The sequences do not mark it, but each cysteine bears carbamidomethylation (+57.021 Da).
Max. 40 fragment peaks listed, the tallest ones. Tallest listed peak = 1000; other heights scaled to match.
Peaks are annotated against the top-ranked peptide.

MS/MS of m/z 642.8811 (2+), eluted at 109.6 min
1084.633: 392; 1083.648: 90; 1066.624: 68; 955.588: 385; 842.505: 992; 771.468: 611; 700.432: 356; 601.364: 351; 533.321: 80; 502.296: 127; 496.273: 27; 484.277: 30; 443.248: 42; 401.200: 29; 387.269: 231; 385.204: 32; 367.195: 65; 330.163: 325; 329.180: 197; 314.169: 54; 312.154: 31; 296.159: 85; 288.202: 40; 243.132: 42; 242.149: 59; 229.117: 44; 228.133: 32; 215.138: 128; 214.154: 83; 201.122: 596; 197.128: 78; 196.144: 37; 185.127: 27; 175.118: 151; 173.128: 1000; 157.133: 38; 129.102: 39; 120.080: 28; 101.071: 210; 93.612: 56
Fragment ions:
175.118,y(1)
288.202,y(2)
387.269,y(3)
502.296,y(4)
601.364,y(5)
700.432,y(6)
771.468,y(7)
842.505,y(8)
955.588,y(9)
1084.633,y(10)
201.122,b(2)
330.163,b(3)
443.248,b(4)
1066.624,y(10)-H2O
312.154,b(3)-H2O
496.273,b(5)-H2O
173.128,a(2)
157.133,internal-IA-CO
185.127,internal-IA
215.138,internal-Q(deam)I-CO
229.117,internal-VQ(deam)
242.149,internal-AAV
243.132,internal-Q(deam)I
314.169,internal-Q(deam)IA
385.204,internal-Q(deam)IAA
Peptide candidates:
- TVQ(deam)IAAVVDVIR (99%)
Molecular formula: C57H101N15O18
Theoretical neutral mass: 1283.7449 Da
Share of listed intensity explained: 84%
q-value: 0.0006
Protein: Prolactin-inducible protein (PIP, P12273)
Protein positions: 107-118
Species: Homo sapiens
Precursor neutral mass: 1283.748 Da
Stretches of unproven order: T1-V2

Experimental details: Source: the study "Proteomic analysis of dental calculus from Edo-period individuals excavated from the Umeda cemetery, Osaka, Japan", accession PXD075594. Sample from Homo sapiens. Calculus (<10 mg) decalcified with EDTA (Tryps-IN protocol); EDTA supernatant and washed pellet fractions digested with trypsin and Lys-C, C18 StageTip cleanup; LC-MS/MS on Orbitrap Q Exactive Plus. Conditions of this sample: material: dental calculus (archaeological). Enzyme: trypsin. These are HCD spectra acquired on Q Exactive Plus.